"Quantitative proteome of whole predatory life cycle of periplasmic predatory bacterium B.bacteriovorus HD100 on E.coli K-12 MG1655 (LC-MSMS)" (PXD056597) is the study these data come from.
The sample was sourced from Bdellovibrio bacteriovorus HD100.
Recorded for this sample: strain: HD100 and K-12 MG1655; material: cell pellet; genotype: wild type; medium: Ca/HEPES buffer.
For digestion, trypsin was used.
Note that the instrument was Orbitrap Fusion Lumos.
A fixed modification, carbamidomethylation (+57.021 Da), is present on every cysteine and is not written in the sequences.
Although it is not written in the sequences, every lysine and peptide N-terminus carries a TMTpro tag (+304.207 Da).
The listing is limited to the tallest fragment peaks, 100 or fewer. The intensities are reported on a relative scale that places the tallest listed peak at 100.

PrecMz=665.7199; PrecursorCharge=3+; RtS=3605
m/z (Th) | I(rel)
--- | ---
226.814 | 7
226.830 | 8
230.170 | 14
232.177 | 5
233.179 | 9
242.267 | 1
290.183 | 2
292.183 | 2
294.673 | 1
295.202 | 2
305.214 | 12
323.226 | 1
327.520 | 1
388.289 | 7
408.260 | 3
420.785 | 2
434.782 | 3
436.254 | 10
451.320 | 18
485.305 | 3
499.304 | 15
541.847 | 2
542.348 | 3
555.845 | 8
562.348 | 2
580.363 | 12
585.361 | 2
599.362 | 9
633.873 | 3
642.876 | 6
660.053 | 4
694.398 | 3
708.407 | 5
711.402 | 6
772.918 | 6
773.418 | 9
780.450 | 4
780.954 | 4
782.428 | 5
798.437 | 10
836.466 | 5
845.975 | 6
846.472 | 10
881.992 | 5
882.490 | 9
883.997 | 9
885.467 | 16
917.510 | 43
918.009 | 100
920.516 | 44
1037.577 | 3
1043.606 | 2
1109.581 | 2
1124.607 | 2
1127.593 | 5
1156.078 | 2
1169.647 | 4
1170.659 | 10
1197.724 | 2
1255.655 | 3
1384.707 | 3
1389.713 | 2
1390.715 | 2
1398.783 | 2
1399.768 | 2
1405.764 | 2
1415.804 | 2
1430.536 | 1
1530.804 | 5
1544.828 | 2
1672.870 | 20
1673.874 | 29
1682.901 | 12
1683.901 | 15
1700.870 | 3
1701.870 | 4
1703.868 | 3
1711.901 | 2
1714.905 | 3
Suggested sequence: MKELSSMEK, 99%
Modifications: only the fixed ones
Formula: C68[13C]21H154N14[15N]6O25S2
Calculated monoisotopic mass: 1994.1362 Da
Mass error: +0.8 ppm
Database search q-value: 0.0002
Taxon: Bdellovibrio bacteriovorus
Neutral mass: 1994.138 Da
Peak labels:
| m/z | ion |
|---|---|
| 451.32 | y1 |
| 580.36 | y2 |
| 711.40 | y3 |
| 798.44 | y4 |
| 885.47 | y5 |
| 1127.59 | y7 |
| 780.45 | y8^2 |
| 436.25 | b1 |
| 434.78 | b2^2 |
| 499.30 | b3^2 |
| 555.85 | b4^2 |
| 1197.72 | b5 |
| 599.36 | b5^2 |
| 642.88 | b6^2 |
| 1544.83 | b8 |
| 772.92 | b8^2 |
| 562.35 | y2-H2O |
| 1109.58 | y7-H2O |
| 633.87 | b6-H2O^2 |
| 408.26 | a1 |
| 305.21 | whole tag |
| 773.42 | b8^2 M+1 |
| 780.95 | y8^2 M+1 |